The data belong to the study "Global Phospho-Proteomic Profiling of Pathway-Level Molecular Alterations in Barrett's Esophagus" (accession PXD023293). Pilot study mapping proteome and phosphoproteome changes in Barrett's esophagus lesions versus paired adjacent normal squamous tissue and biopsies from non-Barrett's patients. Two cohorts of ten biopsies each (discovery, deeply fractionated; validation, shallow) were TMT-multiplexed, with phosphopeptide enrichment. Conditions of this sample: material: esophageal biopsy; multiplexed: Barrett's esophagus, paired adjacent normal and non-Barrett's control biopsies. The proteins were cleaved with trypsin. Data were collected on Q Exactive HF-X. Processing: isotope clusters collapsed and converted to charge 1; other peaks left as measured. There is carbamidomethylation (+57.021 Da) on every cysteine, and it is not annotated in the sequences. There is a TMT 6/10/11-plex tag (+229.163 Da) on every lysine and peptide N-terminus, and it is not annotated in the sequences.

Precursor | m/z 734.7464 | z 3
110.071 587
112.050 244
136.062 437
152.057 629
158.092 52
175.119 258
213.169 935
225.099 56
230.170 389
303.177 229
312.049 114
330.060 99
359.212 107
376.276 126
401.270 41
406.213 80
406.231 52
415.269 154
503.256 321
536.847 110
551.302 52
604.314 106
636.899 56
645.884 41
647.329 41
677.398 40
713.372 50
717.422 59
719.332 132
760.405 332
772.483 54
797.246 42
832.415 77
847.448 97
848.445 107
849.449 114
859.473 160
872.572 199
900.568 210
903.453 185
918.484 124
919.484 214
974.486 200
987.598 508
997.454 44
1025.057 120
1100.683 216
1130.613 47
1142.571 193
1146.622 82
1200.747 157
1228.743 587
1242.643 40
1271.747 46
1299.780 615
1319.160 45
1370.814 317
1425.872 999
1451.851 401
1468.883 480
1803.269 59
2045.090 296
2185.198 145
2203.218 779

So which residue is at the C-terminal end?
Residue: arginine (R).

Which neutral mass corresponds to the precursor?
It comes to 2201.217 Da, via (m/z − 1.00728) × 3.

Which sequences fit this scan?
KQNASLQAAITDAEQR
Match confidence: confident, 99%

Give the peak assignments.
1299.78 is b8+, 1228.74 is b7+, 987.60 is b5+, 230.17 is whole tag, 503.26 is y4+, 1370.81 is b9+, 175.12 is y1+, 303.18 is y2+, 1100.68 is b6+, 900.57 is b4+, 974.49 is y9+, 872.57 is a4+, 903.45 is y8+, 1200.75 is a7+, 415.27 is b3++, 719.33 is y6+, 832.42 is y7+, 158.09 is y1-NH3+, 677.40 is b9-NH3++

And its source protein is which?
Keratin, type II cytoskeletal 78 (KRT78, Q8N1N4), residues 348 to 363.

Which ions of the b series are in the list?
b3, b4, b5, b6, b7, b8 and b9.